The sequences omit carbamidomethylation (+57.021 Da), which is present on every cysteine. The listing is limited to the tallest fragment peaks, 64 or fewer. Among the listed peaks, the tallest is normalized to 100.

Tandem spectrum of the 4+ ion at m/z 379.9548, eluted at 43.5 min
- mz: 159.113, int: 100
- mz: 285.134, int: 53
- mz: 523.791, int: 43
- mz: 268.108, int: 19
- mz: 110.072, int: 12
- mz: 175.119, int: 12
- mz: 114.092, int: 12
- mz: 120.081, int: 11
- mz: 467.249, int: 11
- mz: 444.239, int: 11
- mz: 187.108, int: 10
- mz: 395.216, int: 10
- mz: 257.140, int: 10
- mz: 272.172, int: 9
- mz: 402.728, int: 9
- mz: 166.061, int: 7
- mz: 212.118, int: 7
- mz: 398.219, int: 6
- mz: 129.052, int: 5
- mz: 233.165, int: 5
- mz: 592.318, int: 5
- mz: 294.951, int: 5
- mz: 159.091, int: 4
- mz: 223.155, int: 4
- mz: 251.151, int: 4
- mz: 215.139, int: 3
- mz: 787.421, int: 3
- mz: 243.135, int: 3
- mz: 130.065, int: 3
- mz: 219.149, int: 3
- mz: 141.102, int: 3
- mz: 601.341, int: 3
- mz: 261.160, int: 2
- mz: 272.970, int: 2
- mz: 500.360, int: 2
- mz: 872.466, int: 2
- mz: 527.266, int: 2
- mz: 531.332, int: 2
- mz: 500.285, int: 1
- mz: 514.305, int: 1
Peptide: SVFHIEWSSIRR
Confidence: firm, 99%
Modifications: none | Elemental formula: C69H105N21O18 | Error: -3.0 ppm | Intensity explained: 79% | Protein match: Urea transporter 2 (SLC14A2, Q15849) | Protein's organism: Homo sapiens | Measured neutral mass: 1515.790 Da | Stretches of unproven order: S1-V2, W7-S8, S9-R11
Fragment assignments: immonium H at 110.072, immonium F at 120.081, immonium W at 159.091, a2+ at 159.113, y1+ at 175.119, b2+ at 187.108, internal IE-CO at 215.139, internal HI-CO at 223.155, internal IE at 243.135, internal HI at 251.151, internal FH-CO at 257.140, internal FH at 285.134, y9+++ at 395.216, internal FHI at 398.219, y6++ at 402.728, y10+++ at 444.239, y7++ at 467.249, y4-NH3+ at 514.305, y8++ at 523.791, y4+ at 531.332, y9++ at 592.318, y5-NH3+ at 601.341, y6-NH3+ at 787.421

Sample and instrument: organism=Homo sapiens. Proteolytic enzyme: trypsin. Fragmentation by HCD.